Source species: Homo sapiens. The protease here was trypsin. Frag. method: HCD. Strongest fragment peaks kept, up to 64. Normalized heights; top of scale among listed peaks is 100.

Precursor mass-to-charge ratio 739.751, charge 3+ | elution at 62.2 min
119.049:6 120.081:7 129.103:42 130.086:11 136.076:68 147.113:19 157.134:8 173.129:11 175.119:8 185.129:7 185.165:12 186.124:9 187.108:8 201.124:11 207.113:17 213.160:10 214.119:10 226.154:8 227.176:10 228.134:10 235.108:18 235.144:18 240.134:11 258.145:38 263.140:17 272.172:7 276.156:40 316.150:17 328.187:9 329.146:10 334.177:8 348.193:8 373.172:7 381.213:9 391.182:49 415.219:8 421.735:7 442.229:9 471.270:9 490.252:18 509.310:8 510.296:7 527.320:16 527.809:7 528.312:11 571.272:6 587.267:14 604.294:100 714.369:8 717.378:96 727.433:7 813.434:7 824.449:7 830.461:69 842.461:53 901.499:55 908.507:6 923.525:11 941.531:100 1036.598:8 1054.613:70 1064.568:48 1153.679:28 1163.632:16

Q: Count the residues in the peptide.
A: Length: 20 residues.

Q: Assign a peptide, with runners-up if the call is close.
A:
* KPTTVSIDVIVYAILNVDEK [almost certain]

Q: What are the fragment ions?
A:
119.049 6 n/a
120.081 7 n/a
129.103 42 y1-H2O
130.086 11 y1-NH3
136.076 68 Y immonium
147.113 19 y1
157.134 8 int. AI-CO
173.129 11 int. TV-CO
175.119 8 n/a
185.129 7 int. AI
185.165 12 int. VI-CO
186.124 9 int. NV-CO
187.108 8 int. VS
201.124 11 int. TV
207.113 17 int. YA-CO
213.160 10 int. VI
214.119 10 int. NV
226.154 8 b2
227.176 10 int. IL
228.134 10 int. LN
235.108 18 int. YA
235.144 18 int. VY-CO
240.134 11 n/a
258.145 38 y2-H2O
263.140 17 int. VY
272.172 7 n/a
276.156 40 y2
316.150 17 int. SID
328.187 9 int. IDV
329.146 10 int. NVD
334.177 8 int. VYA
348.193 8 int. YAI
373.172 7 y3-H2O
381.213 9 n/a
391.182 49 y3
415.219 8 int. VSID
421.735 7 b8^2
442.229 9 int. LNVD
471.270 9 b9^2
490.252 18 y4
509.310 8 b5-H2O
510.296 7 b5-NH3
527.320 16 b5
527.809 7 b10^2
528.312 11 n/a
571.272 6 n/a
587.267 14 y5-NH3
604.294 100 y5
714.369 8 n/a
717.378 96 y6
727.433 7 b7
813.434 7 y7-NH3
824.449 7 b8-H2O
830.461 69 y7
842.461 53 b8
901.499 55 y8
908.507 6 n/a
923.525 11 b9-H2O
941.531 100 b9
1036.598 8 b10-H2O
1054.613 70 b10
1064.568 48 y9
1153.679 28 b11
1163.632 16 y10

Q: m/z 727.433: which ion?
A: The signal at m/z 727.433 corresponds to b7, namely the first 7 residues (KPTTVSI), charge 1+.

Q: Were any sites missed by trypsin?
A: It has none.

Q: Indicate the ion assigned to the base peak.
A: The annotation at m/z 941.531 is b9, which stands for the first 9 residues (KPTTVSIDV), charge 1+.

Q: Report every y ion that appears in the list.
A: y1, y2, y3, y4, y5, y6, y7, y8, y9 and y10.